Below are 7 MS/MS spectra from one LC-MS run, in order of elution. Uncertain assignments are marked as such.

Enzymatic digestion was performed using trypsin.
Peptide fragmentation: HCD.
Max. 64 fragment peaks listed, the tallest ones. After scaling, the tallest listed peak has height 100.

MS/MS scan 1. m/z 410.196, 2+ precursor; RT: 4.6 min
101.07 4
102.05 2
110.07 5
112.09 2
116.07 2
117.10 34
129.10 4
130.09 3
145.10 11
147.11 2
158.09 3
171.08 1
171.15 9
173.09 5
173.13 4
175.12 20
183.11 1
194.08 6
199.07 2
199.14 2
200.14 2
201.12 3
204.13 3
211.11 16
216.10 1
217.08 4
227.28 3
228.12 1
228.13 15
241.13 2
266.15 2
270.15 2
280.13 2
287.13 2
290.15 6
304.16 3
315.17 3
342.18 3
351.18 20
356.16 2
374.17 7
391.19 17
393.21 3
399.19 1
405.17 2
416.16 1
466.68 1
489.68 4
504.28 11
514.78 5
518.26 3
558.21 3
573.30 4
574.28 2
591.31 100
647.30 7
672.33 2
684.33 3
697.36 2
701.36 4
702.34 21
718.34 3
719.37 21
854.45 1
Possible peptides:
#1 TAEIDDR	fairly high
Cleavages seen: 6 of 6
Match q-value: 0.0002
Explained peaks:
101.07 4 ?
102.05 2 E immonium
110.07 5 ?
112.09 2 R-NH3 immonium
116.07 2 ?
117.10 34 ?
129.10 4 ?
130.09 3 ?
145.10 11 a2
147.11 2 ?
158.09 3 y1-NH3
171.08 1 ?
171.15 9 ?
173.09 5 b2
173.13 4 ?
175.12 20 y1
183.11 1 ?
194.08 6 ?
199.07 2 ?
199.14 2 ?
200.14 2 ?
201.12 3 ?
204.13 3 ?
211.11 16 ?
216.10 1 ?
217.08 4 ?
227.28 3 ?
228.12 1 ?
228.13 15 ?
241.13 2 ?
266.15 2 ?
270.15 2 ?
280.13 2 ?
287.13 2 ?
290.15 6 y2
304.16 3 ?
315.17 3 ?
342.18 3 ?
351.18 20 ?
356.16 2 ?
374.17 7 ?
391.19 17 ?
393.21 3 ?
399.19 1 ?
405.17 2 y3
416.16 1 ?
466.68 1 ?
489.68 4 ?
504.28 11 ?
514.78 5 ?
518.26 3 y4
558.21 3 ?
573.30 4 ?
574.28 2 ?
591.31 100 ?
647.30 7 y5
672.33 2 ?
684.33 3 ?
697.36 2 ?
701.36 4 ?
702.34 21 ?
718.34 3 y6
719.37 21 ?
854.45 1 ?

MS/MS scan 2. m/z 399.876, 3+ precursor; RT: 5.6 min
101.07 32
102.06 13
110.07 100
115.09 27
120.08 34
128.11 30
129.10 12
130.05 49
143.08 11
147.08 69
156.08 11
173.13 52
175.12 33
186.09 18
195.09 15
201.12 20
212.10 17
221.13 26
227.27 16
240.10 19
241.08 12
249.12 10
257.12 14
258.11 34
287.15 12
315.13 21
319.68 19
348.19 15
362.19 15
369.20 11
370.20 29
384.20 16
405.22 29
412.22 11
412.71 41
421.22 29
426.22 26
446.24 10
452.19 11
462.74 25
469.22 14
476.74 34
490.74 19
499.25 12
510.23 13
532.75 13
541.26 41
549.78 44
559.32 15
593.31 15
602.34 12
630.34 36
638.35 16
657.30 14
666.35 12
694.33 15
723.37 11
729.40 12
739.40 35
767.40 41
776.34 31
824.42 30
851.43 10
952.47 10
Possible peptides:
#1 VTFRPQHGQQ	high
Cleavages seen: 6 of 9
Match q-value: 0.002
Explained peaks:
101.07 32 Q immonium
102.06 13 ?
110.07 100 H immonium
115.09 27 ?
120.08 34 F immonium
128.11 30 ?
129.10 12 ?
130.05 49 y1-NH3
143.08 11 ?
147.08 69 y1
156.08 11 ?
173.13 52 a2
175.12 33 ?
186.09 18 ?
195.09 15 ?
201.12 20 b2
212.10 17 ?
221.13 26 ?
227.27 16 ?
240.10 19 ?
241.08 12 ?
249.12 10 ?
257.12 14 y2-H2O
258.11 34 y2-NH3
287.15 12 ?
315.13 21 y3-NH3
319.68 19 ?
348.19 15 b3
362.19 15 ?
369.20 11 ?
370.20 29 ?
384.20 16 ?
405.22 29 int(TFR)
412.22 11 ?
412.71 41 ?
421.22 29 ?
426.22 26 ?
446.24 10 ?
452.19 11 y4-NH3
462.74 25 ?
469.22 14 y4
476.74 34 ?
490.74 19 y8-NH3++
499.25 12 y8++
510.23 13 ?
532.75 13 ?
541.26 41 y9-NH3++
549.78 44 y9++
559.32 15 ?
593.31 15 ?
602.34 12 ?
630.34 36 ?
638.35 16 ?
657.30 14 ?
666.35 12 ?
694.33 15 y6
723.37 11 ?
729.40 12 b6
739.40 35 ?
767.40 41 ?
776.34 31 ?
824.42 30 ?
851.43 10 ?
952.47 10 ?

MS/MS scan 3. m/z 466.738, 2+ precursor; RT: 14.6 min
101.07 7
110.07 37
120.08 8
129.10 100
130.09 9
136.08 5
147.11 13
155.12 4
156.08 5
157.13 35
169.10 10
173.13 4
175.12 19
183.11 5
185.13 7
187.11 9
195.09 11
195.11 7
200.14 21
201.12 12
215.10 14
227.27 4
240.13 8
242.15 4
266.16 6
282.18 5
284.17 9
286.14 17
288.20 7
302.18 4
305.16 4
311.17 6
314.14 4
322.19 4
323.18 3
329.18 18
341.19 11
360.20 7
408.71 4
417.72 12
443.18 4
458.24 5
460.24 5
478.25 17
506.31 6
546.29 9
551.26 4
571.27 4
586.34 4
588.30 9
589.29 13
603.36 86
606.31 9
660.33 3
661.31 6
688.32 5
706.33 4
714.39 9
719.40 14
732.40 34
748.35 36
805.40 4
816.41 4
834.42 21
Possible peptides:
#1 ALSDEEIR	medium
Explained peaks:
101.07 7 ?
110.07 37 ?
120.08 8 ?
129.10 100 ?
130.09 9 ?
136.08 5 ?
147.11 13 ?
155.12 4 ?
156.08 5 ?
157.13 35 a2
169.10 10 ?
173.13 4 ?
175.12 19 y1
183.11 5 ?
185.13 7 b2
187.11 9 ?
195.09 11 ?
195.11 7 ?
200.14 21 ?
201.12 12 ?
215.10 14 ?
227.27 4 ?
240.13 8 ?
242.15 4 ?
266.16 6 ?
282.18 5 ?
284.17 9 ?
286.14 17 ?
288.20 7 y2
302.18 4 ?
305.16 4 ?
311.17 6 ?
314.14 4 ?
322.19 4 ?
323.18 3 ?
329.18 18 ?
341.19 11 ?
360.20 7 ?
408.71 4 ?
417.72 12 ?
443.18 4 ?
458.24 5 ?
460.24 5 ?
478.25 17 ?
506.31 6 ?
546.29 9 y4
551.26 4 ?
571.27 4 ?
586.34 4 ?
588.30 9 ?
589.29 13 ?
603.36 86 ?
606.31 9 ?
660.33 3 ?
661.31 6 y5
688.32 5 ?
706.33 4 ?
714.39 9 ?
719.40 14 ?
732.40 34 ?
748.35 36 y6
805.40 4 ?
816.41 4 ?
834.42 21 ?

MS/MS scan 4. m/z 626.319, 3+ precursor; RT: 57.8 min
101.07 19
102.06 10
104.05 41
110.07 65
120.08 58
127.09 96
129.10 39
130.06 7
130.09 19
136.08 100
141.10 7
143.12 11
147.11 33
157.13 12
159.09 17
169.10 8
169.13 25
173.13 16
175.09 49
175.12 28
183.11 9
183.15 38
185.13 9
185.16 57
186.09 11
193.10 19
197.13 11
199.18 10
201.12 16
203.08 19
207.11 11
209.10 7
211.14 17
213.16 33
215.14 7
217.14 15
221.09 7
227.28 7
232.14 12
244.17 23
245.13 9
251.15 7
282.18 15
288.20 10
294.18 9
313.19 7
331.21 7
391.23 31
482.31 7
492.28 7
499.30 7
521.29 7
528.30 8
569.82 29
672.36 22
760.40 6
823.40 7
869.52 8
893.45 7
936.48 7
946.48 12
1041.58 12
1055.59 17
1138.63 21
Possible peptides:
#1 [Carbamyl]-AYGQFEPPALYDHVVK	very low
Explained peaks:
101.07 19 Q immonium
102.06 10 E immonium
104.05 41 ?
110.07 65 H immonium
120.08 58 F immonium
127.09 96 ?
129.10 39 y1-H2O
130.06 7 ?
130.09 19 y1-NH3
136.08 100 Y immonium
141.10 7 ?
143.12 11 ?
147.11 33 y1
157.13 12 ?
159.09 17 ?
169.10 8 ?
169.13 25 ?
173.13 16 y3++
175.09 49 ?
175.12 28 ?
183.11 9 ?
183.15 38 ?
185.13 9 ?
185.16 57 ?
186.09 11 ?
193.10 19 ?
197.13 11 ?
199.18 10 ?
201.12 16 ?
203.08 19 ?
207.11 11 ?
209.10 7 ?
211.14 17 ?
213.16 33 ?
215.14 7 ?
217.14 15 ?
221.09 7 ?
227.28 7 ?
232.14 12 ?
244.17 23 ?
245.13 9 ?
251.15 7 ?
282.18 15 int(PAL)
288.20 10 ?
294.18 9 ?
313.19 7 ?
331.21 7 ?
391.23 31 ?
482.31 7 y4
492.28 7 ?
499.30 7 ?
521.29 7 y9++
528.30 8 ?
569.82 29 y10++
672.36 22 ?
760.40 6 y6
823.40 7 ?
869.52 8 ?
893.45 7 ?
936.48 7 ?
946.48 12 ?
1041.58 12 y9
1055.59 17 ?
1138.63 21 y10

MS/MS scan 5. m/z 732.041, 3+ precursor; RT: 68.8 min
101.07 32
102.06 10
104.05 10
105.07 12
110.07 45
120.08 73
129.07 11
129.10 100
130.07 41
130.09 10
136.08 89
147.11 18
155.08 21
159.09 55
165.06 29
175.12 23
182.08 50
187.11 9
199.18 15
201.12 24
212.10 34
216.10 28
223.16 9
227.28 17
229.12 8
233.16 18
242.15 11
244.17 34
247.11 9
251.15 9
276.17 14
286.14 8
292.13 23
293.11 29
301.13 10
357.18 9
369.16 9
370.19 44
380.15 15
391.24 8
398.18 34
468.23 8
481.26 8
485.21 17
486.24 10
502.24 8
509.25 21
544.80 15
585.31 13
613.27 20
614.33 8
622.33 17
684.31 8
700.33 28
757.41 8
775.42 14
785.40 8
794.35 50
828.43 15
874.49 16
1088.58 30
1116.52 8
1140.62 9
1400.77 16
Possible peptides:
#1 LFKPGMTVVDLGAAPGGWSQY	fairly high
Cleavages seen: 5 of 20
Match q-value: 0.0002
Explained peaks:
101.07 32 Q immonium
102.06 10 ?
104.05 10 M immonium
105.07 12 ?
110.07 45 ?
120.08 73 F immonium
129.07 11 ?
129.10 100 ?
130.07 41 ?
130.09 10 ?
136.08 89 Y immonium
147.11 18 ?
155.08 21 ?
159.09 55 W immonium
165.06 29 ?
175.12 23 ?
182.08 50 y1
187.11 9 ?
199.18 15 ?
201.12 24 ?
212.10 34 int(PGG)
216.10 28 ?
223.16 9 ?
227.28 17 ?
229.12 8 ?
233.16 18 a2
242.15 11 int(LGA)
244.17 34 ?
247.11 9 ?
251.15 9 ?
276.17 14 ?
286.14 8 int(DLG)
292.13 23 y2-H2O
293.11 29 y2-NH3
301.13 10 int(GGW)
357.18 9 int(DLGA)
369.16 9 ?
370.19 44 ?
380.15 15 y3-NH3
391.24 8 ?
398.18 34 int(PGGW)
468.23 8 ?
481.26 8 ?
485.21 17 int(PGGWS)
486.24 10 int(PGMTV)
502.24 8 ?
509.25 21 ?
544.80 15 b10++
585.31 13 int(PGMTVV)
613.27 20 int(PGGWSQ)
614.33 8 ?
622.33 17 ?
684.31 8 ?
700.33 28 ?
757.41 8 b7-H2O
775.42 14 b7
785.40 8 ?
794.35 50 y7
828.43 15 ?
874.49 16 b8
1088.58 30 b10
1116.52 8 ?
1140.62 9 ?
1400.77 16 b14

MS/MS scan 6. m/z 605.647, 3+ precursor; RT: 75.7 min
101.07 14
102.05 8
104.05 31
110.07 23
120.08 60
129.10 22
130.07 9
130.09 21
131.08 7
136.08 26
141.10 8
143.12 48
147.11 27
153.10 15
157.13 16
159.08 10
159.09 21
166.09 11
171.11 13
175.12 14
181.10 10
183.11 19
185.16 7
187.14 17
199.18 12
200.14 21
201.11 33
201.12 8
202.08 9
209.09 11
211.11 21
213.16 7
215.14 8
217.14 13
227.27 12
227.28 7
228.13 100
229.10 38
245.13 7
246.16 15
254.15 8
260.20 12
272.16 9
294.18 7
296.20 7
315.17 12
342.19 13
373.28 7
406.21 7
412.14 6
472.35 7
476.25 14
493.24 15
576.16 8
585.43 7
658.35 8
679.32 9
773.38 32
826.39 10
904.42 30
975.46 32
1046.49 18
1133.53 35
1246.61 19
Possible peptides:
#1 LNIPMLSAAMDT[Dehydrated]VTEAR	medium
#2 LNIPMLSAAMD[Dehydrated]TVTEAR	very low
Explained peaks, assuming the first:
101.07 14 ?
102.05 8 E immonium
104.05 31 M immonium
110.07 23 ?
120.08 60 ?
129.10 22 ?
130.07 9 ?
130.09 21 ?
131.08 7 ?
136.08 26 ?
141.10 8 ?
143.12 48 ?
147.11 27 ?
153.10 15 ?
157.13 16 ?
159.08 10 ?
159.09 21 ?
166.09 11 ?
171.11 13 ?
175.12 14 y1
181.10 10 ?
183.11 19 ?
185.16 7 ?
187.14 17 ?
199.18 12 ?
200.14 21 a2
201.11 33 ?
201.12 8 ?
202.08 9 ?
209.09 11 ?
211.11 21 b2-NH3
213.16 7 ?
215.14 8 ?
217.14 13 ?
227.27 12 ?
227.28 7 ?
228.13 100 b2
229.10 38 ?
245.13 7 ?
246.16 15 y2
254.15 8 int(LSA-H2O)
260.20 12 ?
272.16 9 int(LSA)
294.18 7 ?
296.20 7 ?
315.17 12 ?
342.19 13 int(IPM)
373.28 7 ?
406.21 7 ?
412.14 6 ?
472.35 7 ?
476.25 14 y4
493.24 15 ?
576.16 8 ?
585.43 7 ?
658.35 8 y6
679.32 9 ?
773.38 32 y7
826.39 10 ?
904.42 30 y8
975.46 32 y9
1046.49 18 y10
1133.53 35 y11
1246.61 19 y12

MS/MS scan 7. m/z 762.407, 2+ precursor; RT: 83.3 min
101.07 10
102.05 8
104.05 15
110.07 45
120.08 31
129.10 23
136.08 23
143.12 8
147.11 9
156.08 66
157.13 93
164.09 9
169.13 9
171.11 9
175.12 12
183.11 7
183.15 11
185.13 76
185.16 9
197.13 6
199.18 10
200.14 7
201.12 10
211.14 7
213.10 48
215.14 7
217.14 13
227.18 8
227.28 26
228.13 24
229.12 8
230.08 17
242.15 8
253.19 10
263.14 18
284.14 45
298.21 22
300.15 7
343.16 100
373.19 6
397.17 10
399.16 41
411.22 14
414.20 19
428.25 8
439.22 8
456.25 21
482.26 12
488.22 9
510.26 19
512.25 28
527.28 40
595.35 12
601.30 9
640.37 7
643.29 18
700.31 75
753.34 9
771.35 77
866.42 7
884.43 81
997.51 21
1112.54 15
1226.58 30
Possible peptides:
#1 AIINDILAGMLDAGH	fairly high
Cleavages seen: 13 of 14
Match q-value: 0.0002
Explained peaks:
101.07 10 ?
102.05 8 ?
104.05 15 M immonium
110.07 45 H immonium
120.08 31 ?
129.10 23 ?
136.08 23 ?
143.12 8 ?
147.11 9 ?
156.08 66 y1
157.13 93 a2
164.09 9 ?
169.13 9 ?
171.11 9 ?
175.12 12 ?
183.11 7 ?
183.15 11 ?
185.13 76 b2
185.16 9 ?
197.13 6 ?
199.18 10 int(II-CO)
200.14 7 int(IN-CO)
201.12 10 int(DI-CO)
211.14 7 ?
213.10 48 y2
215.14 7 ?
217.14 13 ?
227.18 8 int(II)
227.28 26 ?
228.13 24 int(IN)
229.12 8 int(DI)
230.08 17 int(ND)
242.15 8 int(LAG)
253.19 10 ?
263.14 18 ?
284.14 45 y3
298.21 22 b3
300.15 7 int(LDA)
343.16 100 int(IND)
373.19 6 int(LAGM)
397.17 10 ?
399.16 41 y4
411.22 14 ?
414.20 19 ?
428.25 8 ?
439.22 8 ?
456.25 21 int(IIND)
482.26 12 ?
488.22 9 ?
510.26 19 b5-NH3
512.25 28 y5
527.28 40 b5
595.35 12 ?
601.30 9 ?
640.37 7 b6
643.29 18 y6
700.31 75 y7
753.34 9 y8-H2O
771.35 77 y8
866.42 7 y9-H2O
884.43 81 y9
997.51 21 y10
1112.54 15 y11
1226.58 30 y12